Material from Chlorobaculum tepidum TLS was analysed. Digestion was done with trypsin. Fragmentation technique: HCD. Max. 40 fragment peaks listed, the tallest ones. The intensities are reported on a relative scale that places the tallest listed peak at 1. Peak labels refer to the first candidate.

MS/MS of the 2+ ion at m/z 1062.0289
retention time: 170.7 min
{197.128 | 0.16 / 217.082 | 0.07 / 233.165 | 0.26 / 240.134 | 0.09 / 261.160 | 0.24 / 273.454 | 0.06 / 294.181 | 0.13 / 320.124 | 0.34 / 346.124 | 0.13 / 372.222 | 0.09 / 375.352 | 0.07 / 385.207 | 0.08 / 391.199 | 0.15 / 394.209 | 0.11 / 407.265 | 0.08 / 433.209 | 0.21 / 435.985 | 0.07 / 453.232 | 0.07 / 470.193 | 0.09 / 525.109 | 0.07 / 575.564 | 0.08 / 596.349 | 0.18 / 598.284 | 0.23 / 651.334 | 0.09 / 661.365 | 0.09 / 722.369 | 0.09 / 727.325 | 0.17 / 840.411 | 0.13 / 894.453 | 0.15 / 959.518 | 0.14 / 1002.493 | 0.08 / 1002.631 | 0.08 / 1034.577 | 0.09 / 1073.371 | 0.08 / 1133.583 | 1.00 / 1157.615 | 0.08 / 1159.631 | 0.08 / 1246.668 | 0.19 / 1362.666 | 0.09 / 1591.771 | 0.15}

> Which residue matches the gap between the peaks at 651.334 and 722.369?
The gap is 71.035, which matches alanine (A), residue mass 71.037.

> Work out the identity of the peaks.
* 294.181 = y2
* 407.265 = y3
* 651.334 = y5
* 722.369 = y6
* 894.453 = y8
* 1133.583 = y11
* 1246.668 = y12
* 1591.771 = y15
* 261.160 = b2
* 433.209 = b4
* 233.165 = a2
* 217.082 = internal SE
* 240.134 = internal PAA
* 320.124 = internal FGD
* 346.124 = internal SEE

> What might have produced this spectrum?
LFGDVSEELPAAATADELFK - very strong

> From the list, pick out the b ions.
b2 and b4.

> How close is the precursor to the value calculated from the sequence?
Computed m/z 1062.0308, giving -1.8 ppm error.